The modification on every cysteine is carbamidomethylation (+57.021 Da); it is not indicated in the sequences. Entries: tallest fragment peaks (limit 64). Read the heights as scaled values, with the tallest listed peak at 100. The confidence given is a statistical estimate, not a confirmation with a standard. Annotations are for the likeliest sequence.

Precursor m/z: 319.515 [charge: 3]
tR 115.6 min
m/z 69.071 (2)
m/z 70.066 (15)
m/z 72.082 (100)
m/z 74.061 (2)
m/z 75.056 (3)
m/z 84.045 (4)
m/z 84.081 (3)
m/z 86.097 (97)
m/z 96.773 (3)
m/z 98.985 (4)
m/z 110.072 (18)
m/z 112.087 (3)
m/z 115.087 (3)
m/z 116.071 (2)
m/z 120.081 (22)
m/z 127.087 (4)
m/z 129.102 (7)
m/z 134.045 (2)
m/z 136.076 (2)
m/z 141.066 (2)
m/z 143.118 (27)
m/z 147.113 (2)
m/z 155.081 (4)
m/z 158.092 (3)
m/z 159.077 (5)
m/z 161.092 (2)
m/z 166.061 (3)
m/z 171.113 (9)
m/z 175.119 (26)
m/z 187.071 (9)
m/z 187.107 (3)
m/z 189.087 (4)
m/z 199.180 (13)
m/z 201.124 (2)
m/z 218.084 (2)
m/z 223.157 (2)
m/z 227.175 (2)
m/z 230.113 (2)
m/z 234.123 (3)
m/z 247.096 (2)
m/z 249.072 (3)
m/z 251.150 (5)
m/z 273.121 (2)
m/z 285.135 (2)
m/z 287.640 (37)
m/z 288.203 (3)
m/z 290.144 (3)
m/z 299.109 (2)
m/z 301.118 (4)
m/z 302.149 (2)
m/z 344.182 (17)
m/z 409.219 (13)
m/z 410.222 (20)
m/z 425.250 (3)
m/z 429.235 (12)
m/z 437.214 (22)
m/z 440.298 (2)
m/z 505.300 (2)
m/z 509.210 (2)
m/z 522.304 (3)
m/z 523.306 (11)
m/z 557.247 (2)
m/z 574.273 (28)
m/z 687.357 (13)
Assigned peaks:
m/z 72.08: Imm-V
m/z 86.10: Imm-L/I
m/z 110.07: Imm-H
m/z 112.09: Imm-R-NH3
m/z 120.08: Imm-F
m/z 129.10: a2
m/z 143.12: GI-CO internal
m/z 158.09: y1-NH3
m/z 171.11: GI internal
m/z 175.12: y1
m/z 199.18: II-CO internal
m/z 223.16: IH-CO internal
m/z 227.18: II internal
m/z 251.15: IH internal
m/z 273.12: y2-NH3
m/z 285.14: HF internal
m/z 287.64: y4²⁺
m/z 290.14: y2
m/z 344.18: y5²⁺
m/z 429.24: y7²⁺
m/z 437.21: y3
m/z 557.25: y4-NH3
m/z 574.27: y4
m/z 687.36: y5
Putative peptide: VGIIHFDR
How sure: near certain, 99%
Not ruled out: -
Modifications: none; Elemental formula: C44H69N13O11; Calculated mass: 955.5240 Da; Explained intensity: 75%; Backbone bonds with an ion: 6 of 7; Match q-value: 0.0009; Measured neutral mass: 955.523 Da

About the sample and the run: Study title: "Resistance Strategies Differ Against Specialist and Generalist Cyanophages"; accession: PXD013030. Sample conditions: organism: Synechococcus; treatment: cyanophage infection. Protein cleavage by trypsin. Which instrument and fragmentation? Q Exactive and HCD.